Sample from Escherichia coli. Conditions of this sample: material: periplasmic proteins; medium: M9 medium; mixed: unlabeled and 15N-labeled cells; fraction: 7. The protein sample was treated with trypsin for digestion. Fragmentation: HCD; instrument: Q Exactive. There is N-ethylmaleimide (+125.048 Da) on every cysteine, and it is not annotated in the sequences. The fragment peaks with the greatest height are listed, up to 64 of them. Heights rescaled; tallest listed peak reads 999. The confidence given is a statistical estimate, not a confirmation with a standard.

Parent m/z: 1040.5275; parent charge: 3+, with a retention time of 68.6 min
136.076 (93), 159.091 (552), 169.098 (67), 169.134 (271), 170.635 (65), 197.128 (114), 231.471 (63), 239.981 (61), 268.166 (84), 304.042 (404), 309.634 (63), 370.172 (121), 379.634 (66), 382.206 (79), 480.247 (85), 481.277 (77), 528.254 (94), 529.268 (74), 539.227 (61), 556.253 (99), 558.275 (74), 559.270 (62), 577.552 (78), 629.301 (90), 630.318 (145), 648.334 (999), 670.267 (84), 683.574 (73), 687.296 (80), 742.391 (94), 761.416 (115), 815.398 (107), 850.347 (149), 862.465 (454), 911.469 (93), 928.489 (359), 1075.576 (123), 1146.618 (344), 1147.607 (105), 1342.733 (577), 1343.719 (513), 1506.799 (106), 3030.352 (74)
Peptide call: VSPAFQNAIPTGNWMYPVANVTLPAGFEK, 90%
Mods: none
Precursor mass error: +0.7 ppm
Bond coverage: 11 of 28
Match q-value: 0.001
Organism: Escherichia coli
Measured neutral mass: 3118.561 Da
Peptide ends: one end was not made by the enzyme
Order taken from the database: V1-Q6, N7-A8, P10-Y16, P17-V18, P24-A25, G26-K29
What each peak is: 480.25 y4, 648.33 y6, 761.42 y7, 862.47 y8, 481.28 y9 2+, 1075.58 y10, 1146.62 y11, 1342.73 y13, 630.32 b6, 815.40 b8, 928.49 b9, 169.10 b2-H2O, 911.47 b9-NH3, 169.13 int PV-CO, 197.13 int PV, 268.17 int PVA, 370.17 int PTGN, 382.21 int PVAN, 556.25 int PTGNW, 629.30 int PAFQNA, 687.30 int PTGNWM, 136.08 Imm-Y, 159.09 Imm-W